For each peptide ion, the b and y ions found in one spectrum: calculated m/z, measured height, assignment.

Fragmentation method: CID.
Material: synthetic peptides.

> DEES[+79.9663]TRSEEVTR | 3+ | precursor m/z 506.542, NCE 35
(175.119,9) y1
(245.077,68) b2
(252.642,2) y4++
(276.167,11) y2
(317.164,1) y5++
(360.680,3) y6++
(374.119,22) b3
(375.235,34) y3
(399.637,3) b6++
(438.730,4) y7++
(443.153,13) b7++
(489.254,34) y8++
(541.118,6) b4
(572.753,100) y9++
(621.730,11) b10++
(633.320,6) y5
(637.275,82) y10++
(642.165,2) b5
(672.254,8) b11++
(701.796,4) y11++
(720.352,6) y6
(876.453,1) y7
(885.299,1) b7
(1143.384,2) b9

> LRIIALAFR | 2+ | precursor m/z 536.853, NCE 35
(175.119,21) y1
(253.658,54) y4++
(270.192,25) b2
(322.187,8) y2
(345.719,4) y6++
(376.263,12) b7++
(383.277,4) b3
(393.224,12) y3
(402.261,12) y7++
(480.311,21) y8++
(496.361,21) b4
(506.309,33) y4
(567.398,12) b5
(577.346,38) y5
(680.482,29) b6
(690.430,50) y6
(751.519,58) b7
(803.514,100) y7
(898.587,50) b8

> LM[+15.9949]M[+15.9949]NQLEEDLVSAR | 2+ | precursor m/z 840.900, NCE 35
(246.156,4) y2
(261.127,7) b2
(333.188,93) y3
(408.162,7) b3
(432.257,38) y4
(522.205,10) b4
(545.341,37) y5
(650.264,25) b5
(660.367,43) y6
(710.840,31) y12++
(763.348,24) b6
(784.358,34) y13++
(789.410,72) y7
(892.390,17) b7
(918.453,100) y8
(1021.433,12) b8
(1031.537,81) y9
(1136.460,17) b9
(1159.595,21) y10
(1249.544,22) b10
(1273.638,32) y11
(1348.612,67) b11
(1420.674,50) y12
(1435.644,6) b12
(1506.682,7) b13

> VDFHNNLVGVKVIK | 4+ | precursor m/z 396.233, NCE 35
(215.103,5) b2
(322.229,1) y6++
(371.763,5) y7++
(407.587,4) y11+++
(420.704,1) b7++
(456.610,60) y12+++
(485.326,1) y9++
(494.952,100) y13+++
(542.348,2) y10++
(610.877,2) y11++
(643.450,4) y6
(742.519,2) y7

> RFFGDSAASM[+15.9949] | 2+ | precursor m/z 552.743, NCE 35
(166.053,19) y1
(253.085,56) y2
(304.177,6) b2
(324.122,20) y3
(395.159,6) y4
(426.704,3) b8++
(451.245,10) b3
(470.220,7) b9++
(482.192,10) y5
(508.267,4) b4
(623.294,13) b5
(654.240,7) y7
(710.326,10) b6
(781.363,40) b7
(801.308,6) y8
(852.400,100) b8
(939.432,56) b9

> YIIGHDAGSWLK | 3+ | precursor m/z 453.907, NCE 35
(277.155,12) b2
(447.260,2) b4
(485.741,8) y9++
(533.308,2) y4
(542.283,100) y10++
(598.825,6) y11++

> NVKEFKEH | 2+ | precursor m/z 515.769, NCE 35
(156.077,17) y1
(214.119,15) b2
(280.645,2) y4++
(285.119,10) y2
(342.214,5) b3
(345.166,5) y5++
(409.214,100) y6++
(413.214,22) y3
(438.235,15) b7++
(458.748,34) y7++
(471.256,32) b4
(560.283,34) y4
(618.325,7) b5
(689.325,61) y5
(746.420,15) b6
(817.420,76) y6
(875.462,24) b7

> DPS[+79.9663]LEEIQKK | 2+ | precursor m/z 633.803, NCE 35
(444.263,2) y7++
(493.169,8) b4
(516.350,2) y4
(527.763,65) y8++
(576.289,100) y9++
(645.393,2) y5
(774.436,2) y6
(887.520,3) y7
(1120.492,1) b9

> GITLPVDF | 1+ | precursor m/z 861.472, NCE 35
(281.113,2) y2
(385.245,3) b4
(477.234,100) y4
(482.297,2) b5
(581.366,8) b6
(590.318,9) y5
(691.366,6) y6
(696.393,19) b7

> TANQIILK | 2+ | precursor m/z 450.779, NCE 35
(147.113,53) y1
(173.092,12) b2
(260.197,100) y2
(287.135,35) b3
(364.737,6) y6++
(373.281,88) y3
(400.255,12) y7++
(415.194,59) b4
(486.365,59) y4
(528.278,29) b5
(614.424,76) y5
(641.362,53) b6
(754.446,65) b7

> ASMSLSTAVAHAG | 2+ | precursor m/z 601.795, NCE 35
(263.143,2) y6++
(284.135,15) y3
(290.117,2) b3
(313.666,4) y7++
(355.172,29) y4
(357.182,4) y8++
(377.149,5) b4
(413.725,5) y9++
(454.241,59) y5
(457.241,7) y10++
(490.233,25) b5
(522.761,23) y11++
(525.278,24) y6
(528.761,34) b11++
(564.279,20) b12++
(566.277,21) y12++
(577.265,8) b6
(626.326,25) y7
(678.313,9) b7
(713.358,100) y8
(749.350,17) b8
(826.442,15) y9
(848.418,17) b9
(913.474,21) y10
(919.455,16) b10
(1044.514,3) y11
(1056.514,13) b11

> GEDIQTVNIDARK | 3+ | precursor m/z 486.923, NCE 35
(187.071,7) b2
(302.098,4) b3
(415.182,3) b4
(458.764,8) y8++
(522.793,19) y9++
(579.336,12) y10++
(636.849,100) y11++

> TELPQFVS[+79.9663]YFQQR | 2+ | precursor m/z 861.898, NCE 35
(303.178,3) y2
(344.182,2) b3
(431.236,5) y3
(569.293,3) b5
(578.305,11) y4
(641.784,54) y9++
(690.311,100) y10++
(716.361,12) b6
(741.368,9) y5
(746.853,24) y11++
(811.374,6) y12++
(815.430,17) b7
(908.366,26) y6
(1007.435,8) y7
(1145.491,1) b9
(1154.503,7) y8
(1282.562,1) y9
(1292.560,1) b10
(1379.614,10) y10
(1548.677,2) b12

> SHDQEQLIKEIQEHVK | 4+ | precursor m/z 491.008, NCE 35
(225.098,14) b2
(246.181,3) y2
(299.117,10) b5++
(320.674,1) y5++
(337.526,4) y8+++
(340.125,5) b3
(363.146,10) b6++
(375.221,5) y9+++
(377.216,7) y6++
(383.240,5) y3
(403.535,1) b10+++
(412.915,9) y10+++
(419.688,7) b7++
(441.738,2) y7++
(455.601,8) y11+++
(468.184,20) b4
(476.230,2) b8++
(483.916,2) b12+++
(505.785,13) y8++
(512.283,13) y4
(540.278,1) b9++
(541.302,3) y13+++
(562.327,73) y9++
(572.616,11) b14+++
(579.644,25) y14+++
(597.226,23) b5
(604.799,17) b10++
(605.639,14) b15+++
(618.869,100) y10++
(640.341,6) y5
(661.341,8) b11++
(682.898,22) y11++
(725.285,16) b6
(747.420,7) y12++
(753.425,2) y6
(789.892,2) b13++
(838.369,4) b7
(882.468,4) y7
(951.453,3) b8
(1010.563,1) y8